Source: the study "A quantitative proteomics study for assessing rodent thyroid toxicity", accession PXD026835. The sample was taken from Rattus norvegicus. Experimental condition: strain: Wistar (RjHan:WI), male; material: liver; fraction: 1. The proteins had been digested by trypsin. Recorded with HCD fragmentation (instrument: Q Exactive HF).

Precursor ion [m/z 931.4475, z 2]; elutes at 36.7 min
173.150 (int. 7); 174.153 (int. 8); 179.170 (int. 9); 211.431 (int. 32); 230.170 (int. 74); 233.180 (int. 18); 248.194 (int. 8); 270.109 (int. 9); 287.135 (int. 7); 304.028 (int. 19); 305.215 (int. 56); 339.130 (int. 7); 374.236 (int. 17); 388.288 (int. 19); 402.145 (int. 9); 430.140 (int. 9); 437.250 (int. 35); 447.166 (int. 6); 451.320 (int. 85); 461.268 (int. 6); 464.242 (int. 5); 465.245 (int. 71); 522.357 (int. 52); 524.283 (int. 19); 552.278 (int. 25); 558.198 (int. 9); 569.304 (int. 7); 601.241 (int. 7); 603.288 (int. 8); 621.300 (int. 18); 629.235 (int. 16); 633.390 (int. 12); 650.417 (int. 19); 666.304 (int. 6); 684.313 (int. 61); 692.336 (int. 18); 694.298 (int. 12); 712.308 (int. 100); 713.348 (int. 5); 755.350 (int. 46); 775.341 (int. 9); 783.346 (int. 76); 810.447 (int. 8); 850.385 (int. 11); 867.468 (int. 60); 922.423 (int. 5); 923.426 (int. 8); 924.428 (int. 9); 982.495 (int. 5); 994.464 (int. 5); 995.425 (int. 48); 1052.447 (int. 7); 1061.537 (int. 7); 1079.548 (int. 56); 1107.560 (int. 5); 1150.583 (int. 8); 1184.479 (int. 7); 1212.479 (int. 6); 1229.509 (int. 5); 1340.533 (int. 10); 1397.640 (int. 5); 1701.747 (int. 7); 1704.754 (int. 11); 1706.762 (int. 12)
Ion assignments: 712.308 (b3) | 451.320 (y1) | 783.346 (b4) | 465.245 (b1) | 684.313 (a3) | 867.468 (y5) | 305.215 (tag ion) | 1079.548 (y7) | 522.357 (y2) | 995.425 (b6) | 755.350 (a4) | 437.250 (a1) | 552.278 (b2) | 524.283 (a2) | 650.417 (y3) | 629.235 (int PDGC[Carbamidomethyl]QA) | 694.298 (b3-H2O) | 633.390 (y3-NH3) | 1340.533 (b9) | 270.109 (int PDG) | 558.198 (int PDGC[Carbamidomethyl]Q) | 430.140 (int PDGC[Carbamidomethyl]) | 810.447 (y4) | 1150.583 (y8) | 1184.479 (a8) | 1052.447 (b7) | 1061.537 (y7-H2O) | 1212.479 (b8) | 982.495 (y6) | 1397.640 (y10)
Proposed sequence: [TMTpro]-C[Carbamidomethyl]SC[Carbamidomethyl]APDGC[Carbamidomethyl]QAK[TMTpro]
P(correct): 99%
Monoisotopic mass: 1860.8778 Da; Precursor error: +1.4 ppm; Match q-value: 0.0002; Protein match: Alanine--glyoxylate aminotransferase 2, mitochondrial (Agxt2, Q64565); Species: Rattus norvegicus; Order not fixed by the main ion series: none